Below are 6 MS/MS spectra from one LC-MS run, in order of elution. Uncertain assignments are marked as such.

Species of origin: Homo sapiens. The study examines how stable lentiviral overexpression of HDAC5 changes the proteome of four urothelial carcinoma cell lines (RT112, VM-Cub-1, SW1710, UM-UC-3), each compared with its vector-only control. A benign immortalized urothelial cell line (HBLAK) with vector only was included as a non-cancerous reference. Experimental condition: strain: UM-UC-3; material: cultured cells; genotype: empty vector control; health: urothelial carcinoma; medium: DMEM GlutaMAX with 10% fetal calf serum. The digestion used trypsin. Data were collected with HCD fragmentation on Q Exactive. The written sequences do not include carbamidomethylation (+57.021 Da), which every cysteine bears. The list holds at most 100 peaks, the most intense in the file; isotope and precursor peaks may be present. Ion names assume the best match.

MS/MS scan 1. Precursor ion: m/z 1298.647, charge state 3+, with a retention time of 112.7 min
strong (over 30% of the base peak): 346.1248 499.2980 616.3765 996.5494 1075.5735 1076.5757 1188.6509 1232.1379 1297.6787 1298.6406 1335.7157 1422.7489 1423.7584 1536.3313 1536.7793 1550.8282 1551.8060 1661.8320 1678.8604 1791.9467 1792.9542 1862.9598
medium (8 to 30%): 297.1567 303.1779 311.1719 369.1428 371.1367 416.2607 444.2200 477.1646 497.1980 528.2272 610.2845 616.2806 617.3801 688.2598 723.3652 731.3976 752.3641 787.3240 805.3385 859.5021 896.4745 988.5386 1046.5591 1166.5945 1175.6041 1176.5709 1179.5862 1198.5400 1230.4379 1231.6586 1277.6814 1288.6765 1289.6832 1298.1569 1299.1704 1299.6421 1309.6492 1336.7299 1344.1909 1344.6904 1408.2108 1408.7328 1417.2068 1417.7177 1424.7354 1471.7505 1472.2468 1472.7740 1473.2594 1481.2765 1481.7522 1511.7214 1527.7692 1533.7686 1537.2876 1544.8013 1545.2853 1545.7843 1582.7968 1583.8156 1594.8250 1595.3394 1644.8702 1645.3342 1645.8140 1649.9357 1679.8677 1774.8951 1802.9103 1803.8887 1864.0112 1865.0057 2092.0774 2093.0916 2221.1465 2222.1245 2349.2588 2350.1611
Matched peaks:
y(2): 303.1779
b(3): 346.1248
y(3): 416.2607
b(4): 477.1646
y(5): 616.3765
y(5) isotope: 617.3801
b(6)-H2O: 688.2598
y(6): 731.3976
b(7)-H2O: 787.3240
b(7): 805.3385
y(7): 859.5021
y(15)^2+: 896.4745
y(8): 988.5386
y(18)^2+: 1046.5591
y(9): 1075.5735
y(9) isotope: 1076.5757
y(20)-H2O^2+: 1166.5945
y(20)^2+: 1175.6041
y(10): 1188.6509
y(21)^2+: 1232.1379
y(22)^2+: 1288.6765
precursor^3+: 1298.6406
y(11): 1335.7157
y(11) isotope: 1336.7299
y(23)-NH3^2+: 1344.1909
y(23)-NH3^2+ isotope: 1344.6904
y(24)-H2O^2+: 1408.2108
y(24)-NH3^2+: 1408.7328
y(24)^2+: 1417.2068
y(24)^2+ isotope: 1417.7177
y(12): 1422.7489
y(12) isotope: 1423.7584
y(25)-H2O^2+: 1472.2468
y(25)-NH3^2+: 1472.7740
y(13)-NH3: 1533.7686
y(26)-NH3^2+: 1536.7793
y(26)-NH3^2+ isotope: 1537.2876
y(26)^2+: 1545.2853
y(26)^2+ isotope: 1545.7843
y(13): 1550.8282
y(27)^2+: 1594.8250
y(27)^2+ isotope: 1595.3394
y(28)^2+: 1645.3342
y(14)-NH3: 1661.8320
y(14): 1678.8604
y(14) isotope: 1679.8677
y(30)^2+: 1774.8951
y(15): 1791.9467
y(15) isotope: 1792.9542
y(16): 1862.9598
y(18): 2092.0774
y(18) isotope: 2093.0916
y(19): 2221.1465
y(20): 2350.1611
Sequence: SEEMQTVQQEQLLQ(+0.98)ETQALQQSFLSEKDSLLQR [0.98]
Source protein: Plectin (PLEC, Q15149)
Measured neutral mass: 3892.919 Da
Order not fixed by the main ion series: S1-E3, E10-Q11, T16-Q17, S29-L30, Q32-R33

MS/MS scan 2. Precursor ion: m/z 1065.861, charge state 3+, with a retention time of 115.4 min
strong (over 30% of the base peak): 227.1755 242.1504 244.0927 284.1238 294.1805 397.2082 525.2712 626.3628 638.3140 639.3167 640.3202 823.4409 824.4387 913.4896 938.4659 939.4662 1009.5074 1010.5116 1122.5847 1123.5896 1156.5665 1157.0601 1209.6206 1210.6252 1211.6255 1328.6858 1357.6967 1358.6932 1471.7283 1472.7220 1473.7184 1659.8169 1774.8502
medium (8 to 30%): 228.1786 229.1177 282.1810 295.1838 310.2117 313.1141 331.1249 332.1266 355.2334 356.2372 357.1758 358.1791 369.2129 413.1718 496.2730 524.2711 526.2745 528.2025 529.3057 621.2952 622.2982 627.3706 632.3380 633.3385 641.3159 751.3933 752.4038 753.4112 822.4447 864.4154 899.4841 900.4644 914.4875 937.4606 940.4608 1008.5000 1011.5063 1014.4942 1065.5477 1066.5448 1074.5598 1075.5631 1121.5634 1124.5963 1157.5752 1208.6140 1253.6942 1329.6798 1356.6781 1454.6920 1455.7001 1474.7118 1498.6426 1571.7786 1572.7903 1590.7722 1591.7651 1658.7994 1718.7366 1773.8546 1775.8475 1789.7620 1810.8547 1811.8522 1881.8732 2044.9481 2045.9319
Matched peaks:
b(3): 284.1238
a(4): 369.2129
b(4): 397.2082
b(5): 496.2730
y(5): 529.3057
y(6): 626.3628
y(6) isotope: 627.3706
y(8): 899.4841
y(9): 1014.4942
y(20)^2+: 1156.5665
y(20)^2+ isotope: 1157.0601
y(11): 1328.6858
y(11) isotope: 1329.6798
y(26)^2+: 1455.7001
y(13)-H2O: 1572.7903
y(13): 1590.7722
y(13) isotope: 1591.7651
y(15): 1810.8547
y(15) isotope: 1811.8522
y(16): 1881.8732
y(17): 2044.9481
Sequence: ADPIVGSLEPGIYAGYFDWKDCLPPTGVR with an M+2 precursor [0.99]
Source protein: Exocyst complex component 2 (EXOC2, Q96KP1)
Measured neutral mass: 3194.561 Da (M+2 peak)
Order not fixed by the main ion series: A1-P3, G6-E9, P10-I12, G15-Y16, F17-D18, W19-K20, C22-L23, P25-R29

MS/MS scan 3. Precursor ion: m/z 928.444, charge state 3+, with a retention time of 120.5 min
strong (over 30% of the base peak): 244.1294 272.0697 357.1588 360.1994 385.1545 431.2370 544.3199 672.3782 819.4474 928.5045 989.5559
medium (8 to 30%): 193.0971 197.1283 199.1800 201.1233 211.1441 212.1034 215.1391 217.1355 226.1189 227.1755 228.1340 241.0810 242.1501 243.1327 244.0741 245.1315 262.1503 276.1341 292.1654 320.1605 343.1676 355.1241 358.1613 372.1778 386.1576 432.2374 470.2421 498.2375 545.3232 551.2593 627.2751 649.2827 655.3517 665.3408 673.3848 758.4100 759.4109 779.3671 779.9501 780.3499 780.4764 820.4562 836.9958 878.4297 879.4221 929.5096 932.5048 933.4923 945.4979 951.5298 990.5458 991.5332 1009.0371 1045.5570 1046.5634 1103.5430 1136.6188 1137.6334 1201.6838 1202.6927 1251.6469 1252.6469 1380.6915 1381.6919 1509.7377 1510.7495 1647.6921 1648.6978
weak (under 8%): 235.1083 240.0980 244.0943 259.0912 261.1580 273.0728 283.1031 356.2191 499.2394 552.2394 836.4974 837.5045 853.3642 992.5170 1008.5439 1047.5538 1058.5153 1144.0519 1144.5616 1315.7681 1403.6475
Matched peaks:
internal-IL-CO: 199.1800
internal-LE-CO: 215.1391
internal-IL: 227.1755
internal-EE-H2O: 241.0810
internal-QL: 242.1501
internal-LE: 243.1327
a(2): 244.0741
internal-QD: 244.0943
internal-EE: 259.0912
internal-LF: 261.1580
b(2): 272.0697
b(2) isotope: 273.0728
internal-FQ: 276.1341
internal-ILE: 356.2191
a(3): 357.1588
a(3) isotope: 358.1613
y(3): 360.1994
internal-LEE: 372.1778
b(3): 385.1545
b(3) isotope: 386.1576
y(4): 431.2370
y(4) isotope: 432.2374
a(4): 470.2421
b(4): 498.2375
b(4) isotope: 499.2394
y(5): 544.3199
y(5) isotope: 545.3232
b(5): 627.2751
y(6)-NH3: 655.3517
y(6): 672.3782
y(6) isotope: 673.3848
y(7): 819.4474
y(7) isotope: 820.4562
y(9): 989.5559
y(10): 1136.6188
y(11): 1251.6469
y(11) isotope: 1252.6469
y(12): 1380.6915
y(12) isotope: 1381.6919
y(13): 1509.7377
y(13) isotope: 1510.7495
b(13): 1647.6921
b(13) isotope: 1648.6978
Sequence: CQ(-17.03)ILEEQDFKEEDFGLFQLAGQR [0.75]; other [0.25]
Measured neutral mass: 2782.310 Da

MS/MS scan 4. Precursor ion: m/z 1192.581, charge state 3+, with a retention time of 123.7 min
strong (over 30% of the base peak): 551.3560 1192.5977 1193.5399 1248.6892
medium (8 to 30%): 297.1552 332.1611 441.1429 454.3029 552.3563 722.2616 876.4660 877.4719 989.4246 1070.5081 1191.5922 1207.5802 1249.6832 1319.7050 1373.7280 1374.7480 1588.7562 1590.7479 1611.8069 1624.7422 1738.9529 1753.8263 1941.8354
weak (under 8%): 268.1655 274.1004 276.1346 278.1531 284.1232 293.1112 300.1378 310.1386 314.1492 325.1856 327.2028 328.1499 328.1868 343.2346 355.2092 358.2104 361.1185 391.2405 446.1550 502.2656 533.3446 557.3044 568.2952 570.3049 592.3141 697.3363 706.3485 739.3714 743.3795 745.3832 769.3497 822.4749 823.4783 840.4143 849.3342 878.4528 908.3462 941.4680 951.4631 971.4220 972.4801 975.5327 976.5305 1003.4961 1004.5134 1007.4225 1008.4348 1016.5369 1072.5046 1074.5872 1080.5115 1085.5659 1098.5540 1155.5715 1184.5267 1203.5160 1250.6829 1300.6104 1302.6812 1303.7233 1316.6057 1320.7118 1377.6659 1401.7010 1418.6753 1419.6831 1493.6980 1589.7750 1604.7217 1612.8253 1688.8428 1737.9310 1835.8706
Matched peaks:
internal-PET-H2O: 310.1386
internal-PET: 328.1499
b(4): 446.1550
y(4): 454.3029
y(5): 551.3560
y(5) isotope: 552.3563
b(6): 722.2616
y(8): 822.4749
y(8) isotope: 823.4783
b(7): 908.3462
b(8): 1007.4225
b(8) isotope: 1008.4348
b(10)-H2O: 1203.5160
y(12): 1248.6892
y(12) isotope: 1249.6832
y(12) 2nd isotope: 1250.6829
y(13)-NH3: 1302.6812
y(13): 1319.7050
y(13) isotope: 1320.7118
b(14)-H2O: 1604.7217
y(15): 1611.8069
Sequence: DSDQFEWVTIEQSGELVYEAPETVAAEPPPIK with an M+1 precursor [0.90]
Source protein: Dual E2 ubiquitin-conjugating enzyme/E3 ubiquitin-protein ligase BIRC6 (BIRC6, Q9NR09)
Measured neutral mass: 3574.721 Da (M+1 peak)
Order not fixed by the main ion series: D1-Q4, F5-E6, T9-V17, Y18-E19, P21-V24, A25-E27, P29-K32

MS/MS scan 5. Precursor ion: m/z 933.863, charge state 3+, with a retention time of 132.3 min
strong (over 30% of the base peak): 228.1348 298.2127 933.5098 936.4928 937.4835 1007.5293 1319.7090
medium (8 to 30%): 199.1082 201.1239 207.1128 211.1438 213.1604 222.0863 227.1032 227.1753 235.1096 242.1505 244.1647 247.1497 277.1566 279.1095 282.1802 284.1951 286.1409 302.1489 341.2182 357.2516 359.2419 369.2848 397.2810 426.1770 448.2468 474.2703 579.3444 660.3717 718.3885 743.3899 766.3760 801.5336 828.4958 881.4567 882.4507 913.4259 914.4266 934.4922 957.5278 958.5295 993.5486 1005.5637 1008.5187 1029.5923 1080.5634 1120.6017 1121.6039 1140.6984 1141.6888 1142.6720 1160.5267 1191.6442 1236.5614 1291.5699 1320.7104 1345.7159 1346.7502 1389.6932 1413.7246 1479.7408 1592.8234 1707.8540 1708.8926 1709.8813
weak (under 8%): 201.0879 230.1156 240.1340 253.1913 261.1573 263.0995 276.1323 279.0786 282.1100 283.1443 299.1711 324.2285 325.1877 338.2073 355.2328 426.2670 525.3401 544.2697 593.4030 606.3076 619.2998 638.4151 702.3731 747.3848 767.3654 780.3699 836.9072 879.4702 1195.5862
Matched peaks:
internal-GLA: 242.1505
internal-LAP: 282.1802
internal-ALV: 284.1951
y(5)-H2O^2+: 286.1409
b(3): 298.2127
internal-LVQ: 341.2182
internal-QLL: 355.2328
y(3): 359.2419
a(4): 369.2848
b(4): 397.2810
y(4): 474.2703
b(5): 525.3401
y(6): 702.3731
y(8): 936.4928
y(9): 1007.5293
y(10): 1120.6017
y(10) isotope: 1121.6039
y(11): 1191.6442
y(13): 1319.7090
y(13) isotope: 1320.7104
y(14): 1479.7408
y(15): 1592.8234
y(16): 1707.8540
Sequence: LALVQLLGLAVDLCGAALAPHLDDALR with an M+1 precursor [0.98]
Source protein: Dynein axonemal assembly factor 5 (DNAAF5, Q86Y56)
Measured neutral mass: 2798.567 Da (M+1 peak)
Order not fixed by the main ion series: L1-L3, L6-V11, G15-A16, P20-H21, L22-D23, A25-R27

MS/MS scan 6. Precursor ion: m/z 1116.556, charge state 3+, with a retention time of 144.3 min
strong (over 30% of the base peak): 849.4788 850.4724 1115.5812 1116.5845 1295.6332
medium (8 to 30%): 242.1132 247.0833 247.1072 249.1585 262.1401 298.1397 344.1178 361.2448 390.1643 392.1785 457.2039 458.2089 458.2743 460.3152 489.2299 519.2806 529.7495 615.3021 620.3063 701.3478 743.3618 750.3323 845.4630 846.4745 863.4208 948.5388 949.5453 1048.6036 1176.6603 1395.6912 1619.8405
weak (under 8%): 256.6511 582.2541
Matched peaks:
a(2): 249.1585
y(3): 361.2448
internal-PEY: 390.1643
b(3): 392.1785
internal-YFF: 458.2089
y(4): 460.3152
b(7): 750.3323
y(7): 849.4788
b(8): 863.4208
y(8): 948.5388
y(8) isotope: 949.5453
y(10): 1176.6603
Sequence: YIDAASELIVYTYFFSASEEVVPEYVTLK with an M+1 precursor [0.90]
Source protein: Protein disulfide-isomerase TMX3 (TMX3, Q96JJ7)
Measured neutral mass: 3346.646 Da (M+1 peak)
Order not fixed by the main ion series: Y1-D3, A4-E7, I9-E19, E20-V21, P23-Y25, T27-K29